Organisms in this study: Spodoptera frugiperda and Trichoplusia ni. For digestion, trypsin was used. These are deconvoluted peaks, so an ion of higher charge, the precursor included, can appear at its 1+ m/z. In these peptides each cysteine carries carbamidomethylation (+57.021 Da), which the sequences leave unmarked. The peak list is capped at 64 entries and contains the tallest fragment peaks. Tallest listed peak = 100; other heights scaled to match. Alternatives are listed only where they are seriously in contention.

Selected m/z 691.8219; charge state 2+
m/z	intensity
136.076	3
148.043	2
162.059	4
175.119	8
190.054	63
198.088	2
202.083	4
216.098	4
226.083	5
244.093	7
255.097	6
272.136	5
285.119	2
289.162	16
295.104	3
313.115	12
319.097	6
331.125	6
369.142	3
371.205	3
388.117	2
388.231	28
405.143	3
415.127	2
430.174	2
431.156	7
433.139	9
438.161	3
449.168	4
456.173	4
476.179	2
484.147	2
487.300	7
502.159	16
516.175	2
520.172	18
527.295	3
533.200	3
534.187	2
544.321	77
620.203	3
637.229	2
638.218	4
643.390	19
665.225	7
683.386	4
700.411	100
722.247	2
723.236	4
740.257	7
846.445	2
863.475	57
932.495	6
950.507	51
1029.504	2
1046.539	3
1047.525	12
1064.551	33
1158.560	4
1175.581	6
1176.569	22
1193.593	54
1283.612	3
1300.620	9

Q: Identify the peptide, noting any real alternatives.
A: [+42.0106]-M[+15.9949]ENSYGVGVVNR
Probability correct: 99%

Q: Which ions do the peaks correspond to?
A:
| m/z | ion |
|---|---|
| 700.41 | y7 |
| 544.32 | y5 |
| 190.05 | b1 |
| 863.48 | y8 |
| 1193.59 | y11 |
| 950.51 | y9 |
| 1064.55 | y10 |
| 388.23 | y3 |
| 1176.57 | y11-NH3 |
| 643.39 | y6 |
| 520.17 | b4 |
| 502.16 | b4-H2O |
| 289.16 | y2 |
| 1047.53 | y10-NH3 |
| 313.12 | internal-ENS-H2O |
| 433.14 | b3 |
| 175.12 | y1 |
| 487.30 | y4 |
| 740.26 | b6 |
| 665.23 | b5-H2O |
| 244.09 | internal-EN |
| 1175.58 | y11-H2O |
| 319.10 | b2 |
| 255.10 | b2-CH4SO |
| 331.13 | internal-ENS |
| 932.50 | y9-H2O |
| 272.14 | y2-NH3 |
| 226.08 | internal-EN-H2O |
| 162.06 | a1 |
| 456.17 | b4-CH4SO |
| 683.39 | y7-NH3 |
| 202.08 | internal-NS |
| 216.10 | internal-EN-CO |
| 723.24 | b6-NH3 |
| 371.21 | y3-NH3 |
| 369.14 | b3-CH4SO |
| 527.30 | y5-NH3 |
| 1046.54 | y10-H2O |
| 136.08 | imm Y |
| 405.14 | a3 |
| 722.25 | b6-H2O |
| 846.45 | y8-NH3 |
| 415.13 | b3-H2O |

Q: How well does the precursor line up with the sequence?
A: The calculated m/z equals 691.8221; accordingly, the error equals -0.3 ppm.